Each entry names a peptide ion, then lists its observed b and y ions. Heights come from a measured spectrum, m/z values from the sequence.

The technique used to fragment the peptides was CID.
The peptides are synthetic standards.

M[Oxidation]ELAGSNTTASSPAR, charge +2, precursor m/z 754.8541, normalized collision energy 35
[277.085]=17.0 <b2>
[343.209]=25.0 <y3>
[390.169]=48.0 <b3>
[430.241]=37.0 <y4>
[452.728]=2.0 <y9^2+>
[461.206]=33.0 <b4>
[517.273]=40.0 <y5>
[518.228]=16.0 <b5>
[524.755]=3.0 <y11^2+>
[588.310]=28.0 <y6>
[605.260]=8.0 <b6>
[616.815]=14.0 <y13^2+>
[681.336]=3.0 <y14^2+>
[689.358]=30.0 <y7>
[719.303]=15.0 <b7>
[790.405]=22.0 <y8>
[820.351]=8.0 <b8>
[904.448]=28.0 <y9>
[921.398]=5.0 <b9>
[991.480]=22.0 <y10>
[992.435]=20.0 <b10>
[1048.502]=100.0 <y11>
[1079.467]=13.0 <b11>
[1119.539]=81.0 <y12>
[1166.499]=11.0 <b12>
[1232.623]=22.0 <y13>
[1334.589]=4.0 <b14>
[1361.666]=5.0 <y14>

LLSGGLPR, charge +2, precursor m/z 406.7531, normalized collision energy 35
[227.175]=37.0 <b2>
[272.172]=5.0 <y2>
[293.669]=3.0 <y6^2+>
[314.207]=34.0 <b3>
[350.211]=6.0 <y7^2+>
[371.229]=7.0 <b4>
[385.256]=4.0 <y3>
[442.277]=4.0 <y4>
[499.299]=10.0 <y5>
[541.334]=6.0 <b6>
[586.331]=100.0 <y6>
[699.415]=2.0 <y7>

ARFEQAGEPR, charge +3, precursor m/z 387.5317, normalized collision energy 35
[175.119]=3.0 <y1>
[228.146]=4.0 <b2>
[229.622]=8.0 <y4^2+>
[252.632]=2.0 <b4^2+>
[265.140]=15.0 <y5^2+>
[272.172]=30.0 <y2>
[316.661]=57.0 <b5^2+>
[329.169]=17.0 <y6^2+>
[352.180]=100.0 <b6^2+>
[375.214]=6.0 <b3>
[380.690]=26.0 <b7^2+>
[393.691]=1.0 <y7^2+>
[401.214]=10.0 <y3>
[445.212]=20.0 <b8^2+>
[458.236]=97.0 <y4>
[467.225]=4.0 <y8^2+>
[493.738]=1.0 <b9^2+>
[504.257]=9.0 <b4>
[529.273]=41.0 <y5>
[632.315]=12.0 <b5>
[703.352]=6.0 <b6>

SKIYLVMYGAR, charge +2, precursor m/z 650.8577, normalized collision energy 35
[216.134]=20.0 <b2>
[246.156]=4.0 <y2>
[303.178]=9.0 <y3>
[329.218]=21.0 <b3>
[405.221]=2.0 <y7^2+>
[418.241]=1.0 <b7^2+>
[466.241]=27.0 <y4>
[492.282]=20.0 <b4>
[528.283]=2.0 <b9^2+>
[543.294]=5.0 <y9^2+>
[597.281]=44.0 <y5>
[605.366]=38.0 <b5>
[607.342]=9.0 <y10^2+>
[696.350]=58.0 <y6>
[704.434]=29.0 <b6>
[809.434]=41.0 <y7>
[835.475]=23.0 <b7>
[972.497]=100.0 <y8>
[998.538]=13.0 <b8>
[1055.559]=3.0 <b9>
[1085.581]=77.0 <y9>
[1126.597]=6.0 <b10>

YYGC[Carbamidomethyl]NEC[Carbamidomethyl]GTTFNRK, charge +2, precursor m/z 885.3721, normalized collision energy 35
[303.214]=2.0 <y2>
[327.134]=5.0 <b2>
[384.155]=4.0 <b3>
[417.257]=6.0 <y3>
[492.240]=1.0 <y8^2+>
[544.186]=2.0 <b4>
[564.325]=12.0 <y4>
[613.783]=5.0 <y10^2+>
[658.229]=3.0 <b5>
[665.373]=21.0 <y5>
[693.798]=14.0 <y11^2+>
[722.309]=100.0 <y12^2+>
[766.421]=8.0 <y6>
[787.272]=8.0 <b6>
[803.840]=36.0 <y13^2+>
[812.319]=5.0 <b13^2+>
[823.442]=29.0 <y7>
[947.302]=3.0 <b7>
[983.473]=43.0 <y8>
[1105.371]=2.0 <b9>
[1112.515]=14.0 <y9>
[1226.558]=17.0 <y10>
[1353.487]=1.0 <b11>
[1386.589]=2.0 <y11>
[1443.610]=13.0 <y12>
[1623.631]=2.0 <b13>

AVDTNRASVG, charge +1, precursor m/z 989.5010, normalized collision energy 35
[489.278]=2.0 <y5>
[603.321]=3.0 <y6>
[657.331]=10.0 <b6>
[704.369]=100.0 <y7>
[728.369]=3.0 <b7>
[815.401]=4.0 <b8>
[819.396]=6.0 <y8>
[914.469]=22.0 <b9>

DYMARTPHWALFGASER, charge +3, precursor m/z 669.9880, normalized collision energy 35
[279.098]=5.0 <b2>
[304.162]=1.0 <y2>
[333.664]=2.0 <y6^2+>
[369.666]=2.0 <b6^2+>
[390.206]=1.0 <y7^2+>
[391.194]=6.0 <y3>
[410.138]=3.0 <b3>
[418.192]=1.0 <b7^2+>
[462.231]=10.0 <y4>
[481.175]=3.0 <b4>
[486.721]=51.0 <b8^2+>
[519.252]=58.0 <y5>
[579.761]=50.0 <b9^2+>
[587.294]=5.0 <y10^2+>
[615.280]=100.0 <b10^2+>
[635.820]=7.0 <y11^2+>
[637.276]=11.0 <b5>
[666.321]=9.0 <y6>
[671.822]=2.0 <b11^2+>
[686.344]=2.0 <y12^2+>
[738.324]=10.0 <b6>
[745.356]=36.0 <b12^2+>
[764.394]=5.0 <y13^2+>
[773.867]=12.0 <b13^2+>
[779.405]=58.0 <y7>
[799.913]=21.0 <y14^2+>
[809.385]=5.0 <b14^2+>
[835.377]=3.0 <b7>
[850.442]=58.0 <y8>
[852.901]=6.0 <b15^2+>
[865.433]=36.0 <y15^2+>
[917.422]=6.0 <b16^2+>
[972.436]=30.0 <b8>
[1036.521]=24.0 <y9>
[1173.580]=2.0 <y10>

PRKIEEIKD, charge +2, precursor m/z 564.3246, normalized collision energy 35
[262.140]=6.0 <y2>
[375.224]=12.0 <y3>
[377.216]=2.0 <b6^2+>
[433.758]=16.0 <b7^2+>
[495.340]=3.0 <b4>
[497.806]=100.0 <b8^2+>
[504.266]=2.0 <y4>
[515.798]=21.0 <y8^2+>
[624.383]=8.0 <b5>
[746.393]=2.0 <y6>
[753.425]=25.0 <b6>
[866.509]=52.0 <b7>
[874.488]=3.0 <y7>
[994.604]=1.0 <b8>

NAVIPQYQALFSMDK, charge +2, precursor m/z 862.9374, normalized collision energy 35
[285.156]=17.0 <b3>
[398.240]=14.0 <b4>
[480.212]=3.0 <y4>
[627.281]=3.0 <y5>
[664.321]=17.0 <y11^2+>
[720.863]=12.0 <y12^2+>
[740.365]=1.0 <y6>
[770.397]=4.0 <y13^2+>
[811.402]=2.0 <y7>
[939.460]=2.0 <y8>
[1098.594]=2.0 <b10>
[1102.524]=2.0 <y9>
[1245.663]=3.0 <b11>
[1327.635]=100.0 <y11>
[1440.719]=15.0 <y12>
[1539.788]=1.0 <y13>

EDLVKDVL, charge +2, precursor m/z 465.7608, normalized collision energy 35
[132.102]=7.6 <y1>
[231.170]=5.7 <y2>
[245.077]=11.3 <b2>
[343.726]=17.0 <y6^2+>
[346.197]=3.8 <y3>
[350.679]=1.9 <b6^2+>
[358.161]=9.4 <b3>
[400.213]=73.6 <b7^2+>
[401.239]=28.3 <y7^2+>
[457.229]=83.0 <b4>
[474.292]=100.0 <y4>
[573.361]=28.3 <y5>
[686.445]=20.8 <y6>
[700.351]=1.9 <b6>
[799.420]=45.3 <b7>
[801.472]=1.9 <y7>

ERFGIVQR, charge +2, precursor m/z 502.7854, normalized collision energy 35
[175.119]=8.0 <y1>
[286.151]=9.0 <b2>
[286.679]=1.0 <y5^2+>
[303.178]=4.0 <y2>
[402.246]=10.0 <y3>
[438.264]=100.0 <y7^2+>
[515.330]=2.0 <y4>
[572.352]=8.0 <y5>
[603.325]=4.0 <b5>
[702.393]=9.0 <b6>
[719.420]=17.0 <y6>
[830.452]=11.0 <b7>

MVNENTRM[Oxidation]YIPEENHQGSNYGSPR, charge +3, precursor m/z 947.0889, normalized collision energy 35
[416.225]=3.9 <y4>
[474.202]=3.9 <b4>
[551.755]=9.8 <y10^2+>
[578.250]=3.9 <b9^2+>
[579.289]=7.8 <y5>
[608.776]=5.9 <y11^2+>
[634.792]=2.0 <b10^2+>
[673.298]=7.8 <y12^2+>
[693.331]=3.9 <y6>
[780.363]=7.8 <y7>
[786.345]=100.0 <y14^2+>
[837.385]=56.9 <y8>
[842.887]=9.8 <y15^2+>
[845.393]=5.9 <b7>
[924.419]=7.8 <y16^2+>
[937.912]=15.7 <b15^2+>
[965.444]=29.4 <y9>
[992.429]=3.9 <b8>
[1001.941]=19.6 <b16^2+>
[1030.452]=3.9 <b17^2+>
[1102.502]=9.8 <y10>
[1126.511]=2.0 <y19^2+>
[1130.989]=5.9 <b19^2+>
[1155.492]=5.9 <b9>
[1183.533]=5.9 <y20^2+>
[1212.521]=5.9 <b20^2+>
[1216.545]=9.8 <y11>
[1241.031]=7.8 <b21^2+>
[1248.054]=2.0 <y21^2+>
[1268.576]=54.9 <b10>
[1284.547]=7.8 <b22^2+>
[1305.075]=2.0 <y22^2+>
[1345.588]=3.9 <y12>
[1494.672]=5.9 <b12>
[1571.683]=19.6 <y14>
[1623.714]=5.9 <b13>
[1737.757]=3.9 <b14>